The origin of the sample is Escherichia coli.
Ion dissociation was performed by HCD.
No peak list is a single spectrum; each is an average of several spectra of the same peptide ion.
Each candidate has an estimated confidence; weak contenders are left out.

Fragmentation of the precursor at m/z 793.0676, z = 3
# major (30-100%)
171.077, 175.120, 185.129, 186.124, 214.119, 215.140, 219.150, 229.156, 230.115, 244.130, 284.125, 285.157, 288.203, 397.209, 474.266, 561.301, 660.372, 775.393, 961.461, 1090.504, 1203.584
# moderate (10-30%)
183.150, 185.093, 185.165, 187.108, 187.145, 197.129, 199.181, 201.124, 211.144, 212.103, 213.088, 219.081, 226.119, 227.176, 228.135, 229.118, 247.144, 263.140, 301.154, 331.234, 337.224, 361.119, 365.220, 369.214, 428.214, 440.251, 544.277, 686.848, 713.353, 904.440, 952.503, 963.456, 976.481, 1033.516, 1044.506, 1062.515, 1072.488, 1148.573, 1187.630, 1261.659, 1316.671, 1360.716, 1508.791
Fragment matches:
- 175.120: y1 +R
- 288.203: y2 +I
- 474.266: y4 +GE
- 561.301: y5 +S
- 660.372: y6 +V
- 775.393: y7 +D
- 904.440: y8 +E
- 961.461: y9 +G
- 1090.504: y10 +E
- 1203.584: y11 +L
- 1316.671: y12 +I
- 247.144: b2 +FV
- 544.277: y5-NH3
- 1072.488: y10-H2O
- 1044.506: b10-NH3
- 219.150: a2
- 226.119: int(VSG-H2O)
- 244.130: int(VSG)
- 285.157: int(GNL)
Best hit: FVSTNGNLEVILEGEDVSGEIR (0.99)
PTMs: none; Monoisotopic mass: 2376.1809 Da; Matched intensity: 38%; Backbone bonds with an ion: 12 of 21; Organism: Escherichia coli; Order not fixed by the main ion series: F1-V2, S3-V10, G19-E20